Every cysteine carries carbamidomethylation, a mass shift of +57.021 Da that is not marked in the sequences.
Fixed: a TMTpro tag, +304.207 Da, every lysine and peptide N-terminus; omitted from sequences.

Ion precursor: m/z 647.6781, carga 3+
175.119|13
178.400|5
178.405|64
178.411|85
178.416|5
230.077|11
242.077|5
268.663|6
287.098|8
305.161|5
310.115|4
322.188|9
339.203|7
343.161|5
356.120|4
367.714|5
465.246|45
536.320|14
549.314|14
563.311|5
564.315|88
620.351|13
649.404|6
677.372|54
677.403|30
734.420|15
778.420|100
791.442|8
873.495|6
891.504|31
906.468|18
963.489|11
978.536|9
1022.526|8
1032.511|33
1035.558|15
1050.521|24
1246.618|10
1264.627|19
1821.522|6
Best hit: CVIGGDGSLTGANLFR
Probability: 70%
Alternative assignments: CVIGGDGSLTGANIFR [25%]
Identified fragments (top candidate):
778.420  y7
564.315  b2
677.372  y6
465.246  b1
1032.511  b8-H2O
891.504  y8
677.403  b3
1050.521  b8
1264.627  y13
906.468  b6
734.420  b4
1035.558  y10
549.314  y4
536.320  a2
620.351  y5
175.119  y1
230.077  internal GGD
963.489  b7
322.188  y2
978.536  y9
287.098  internal GGDG
791.442  b5
1022.526  a8
873.495  y8-H2O
649.404  a3
343.161  internal IGGD
305.161  y2-NH3

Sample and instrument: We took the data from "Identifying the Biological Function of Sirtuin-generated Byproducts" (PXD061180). Sample organism: Homo sapiens. The sample: strain: HCT116; material: cell lysate; extract: soluble fraction after 48-58 °C heat gradient; multiplexed treatments: water control, O-acetyl-ADP-ribose, ADP-ribose, nicotinamide, NAD, AMP (1 mM each). The peptides come from proteins digested with trypsin. Setup: Orbitrap Fusion Lumos, HCD.